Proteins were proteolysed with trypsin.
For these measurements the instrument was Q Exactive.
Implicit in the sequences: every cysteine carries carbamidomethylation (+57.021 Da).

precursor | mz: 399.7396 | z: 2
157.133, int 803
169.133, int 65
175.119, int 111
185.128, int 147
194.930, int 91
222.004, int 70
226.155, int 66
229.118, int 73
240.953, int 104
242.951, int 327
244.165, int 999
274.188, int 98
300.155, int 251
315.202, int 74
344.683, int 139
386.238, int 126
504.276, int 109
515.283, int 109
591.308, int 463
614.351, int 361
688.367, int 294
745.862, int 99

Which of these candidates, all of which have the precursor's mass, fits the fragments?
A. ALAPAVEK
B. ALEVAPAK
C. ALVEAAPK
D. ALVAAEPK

Select C (ALVEAAPK). Ion matches (b and y): 2 for A, 4 for B, 6 for C and 4 for D.

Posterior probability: 99%
Identified fragments: 244.165: y2, 315.202: y3, 386.238: y4, 515.283: y5, 614.351: y6, 185.128: b2, 226.155: y2-H2O, 157.133: a2, 229.118: internal VE, 300.155: internal VEA